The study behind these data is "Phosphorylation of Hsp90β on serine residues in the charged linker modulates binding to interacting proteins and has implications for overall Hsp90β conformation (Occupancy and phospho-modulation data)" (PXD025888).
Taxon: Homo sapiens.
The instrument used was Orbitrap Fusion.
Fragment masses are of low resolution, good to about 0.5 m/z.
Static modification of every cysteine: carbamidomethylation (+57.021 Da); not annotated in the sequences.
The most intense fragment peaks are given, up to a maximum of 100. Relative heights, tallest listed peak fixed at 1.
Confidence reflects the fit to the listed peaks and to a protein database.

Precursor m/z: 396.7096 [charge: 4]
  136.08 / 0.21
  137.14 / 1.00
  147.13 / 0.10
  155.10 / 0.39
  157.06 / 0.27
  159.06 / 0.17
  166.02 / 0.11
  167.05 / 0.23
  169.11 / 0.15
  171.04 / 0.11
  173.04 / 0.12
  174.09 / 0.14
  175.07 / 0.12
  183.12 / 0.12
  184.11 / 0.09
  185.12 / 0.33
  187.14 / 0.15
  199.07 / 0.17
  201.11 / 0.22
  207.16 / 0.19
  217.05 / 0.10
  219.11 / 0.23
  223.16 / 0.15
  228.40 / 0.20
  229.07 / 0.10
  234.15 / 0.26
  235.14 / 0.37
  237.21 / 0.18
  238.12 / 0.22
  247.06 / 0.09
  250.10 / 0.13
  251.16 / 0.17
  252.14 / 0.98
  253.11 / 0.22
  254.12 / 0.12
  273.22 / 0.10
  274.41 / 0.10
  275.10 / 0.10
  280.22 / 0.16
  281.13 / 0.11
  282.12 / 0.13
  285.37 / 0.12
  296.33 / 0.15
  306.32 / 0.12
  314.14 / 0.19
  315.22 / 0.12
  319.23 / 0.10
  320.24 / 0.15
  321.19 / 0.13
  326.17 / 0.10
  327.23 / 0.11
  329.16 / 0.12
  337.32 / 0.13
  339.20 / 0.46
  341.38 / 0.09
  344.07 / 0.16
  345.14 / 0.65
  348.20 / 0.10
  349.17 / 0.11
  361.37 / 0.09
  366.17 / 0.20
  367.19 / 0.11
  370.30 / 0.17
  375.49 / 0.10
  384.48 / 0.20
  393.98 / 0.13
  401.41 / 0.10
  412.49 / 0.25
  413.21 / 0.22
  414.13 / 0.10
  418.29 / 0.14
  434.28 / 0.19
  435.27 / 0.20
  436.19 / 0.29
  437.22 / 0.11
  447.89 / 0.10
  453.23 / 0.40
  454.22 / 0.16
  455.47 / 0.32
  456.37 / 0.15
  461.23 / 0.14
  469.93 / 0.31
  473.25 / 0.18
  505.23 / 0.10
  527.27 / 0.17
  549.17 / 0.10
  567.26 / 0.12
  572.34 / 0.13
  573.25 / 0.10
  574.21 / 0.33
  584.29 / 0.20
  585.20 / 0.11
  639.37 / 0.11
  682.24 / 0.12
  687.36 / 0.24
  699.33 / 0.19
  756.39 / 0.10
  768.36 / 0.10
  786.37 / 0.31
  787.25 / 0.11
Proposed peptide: K[Label:13C(6)15N(2)]K[Label:13C(6)15N(2)]AEPSEVDMNSPK[Label:13C(6)15N(2)], almost certain
Modified residues: a heavy SILAC label on K1, a heavy SILAC label on K2 and a heavy SILAC label on K14
Elemental formula: C47[13C]18H110N12[15N]6O24S
Intensity explained: 29%
Protein match: Nucleolar RNA helicase 2 (DDX21, Q9NR30)
Location: 60-73
Ion assignments: [(137.14, "b2^2 or y1-18"), (155.10, "y1"), (234.15, "y2-18"), (235.14, "y2-17"), (252.14, "y2"), (273.22, "b2"), (327.23, "b3-17"), (339.20, "y3"), (453.23, "y4"), (454.22, "y4 isotope"), (473.25, "b4"), (567.26, "y5-17"), (584.29, "y5"), (639.37, "b6-18"), (699.33, "y6"), (786.37, "b7"), (787.25, "b7 isotope")]